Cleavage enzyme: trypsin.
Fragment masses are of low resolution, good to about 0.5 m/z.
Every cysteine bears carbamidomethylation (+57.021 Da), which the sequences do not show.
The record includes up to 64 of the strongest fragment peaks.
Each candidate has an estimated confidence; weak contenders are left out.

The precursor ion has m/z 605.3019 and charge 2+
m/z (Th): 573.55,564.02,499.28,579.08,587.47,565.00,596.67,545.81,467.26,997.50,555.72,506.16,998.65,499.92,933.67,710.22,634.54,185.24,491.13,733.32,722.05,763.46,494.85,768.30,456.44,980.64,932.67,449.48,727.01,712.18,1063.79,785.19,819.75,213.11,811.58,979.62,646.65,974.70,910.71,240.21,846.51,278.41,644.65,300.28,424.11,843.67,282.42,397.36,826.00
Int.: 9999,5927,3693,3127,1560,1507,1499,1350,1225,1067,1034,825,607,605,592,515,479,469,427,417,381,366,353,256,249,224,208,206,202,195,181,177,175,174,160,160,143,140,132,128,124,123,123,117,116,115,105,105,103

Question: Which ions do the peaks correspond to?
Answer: {"a2": 185.24, "y4": 449.48, "y9^2": 499.28, "y5": 506.16, "y10^2": 555.72, "parent-H2O^2": 596.67, "y6": 634.54, "y7": 763.46, "b9": 932.67, "y9-NH3": 980.64, "y9": 997.50, "y9 M+1": 998.65}

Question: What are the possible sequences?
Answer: VISM[Oxidation]EKGGNMK
Est. probability: 99%
Runners-up: none

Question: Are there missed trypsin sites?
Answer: 1, C-terminal to K6.

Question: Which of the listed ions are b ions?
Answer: b9.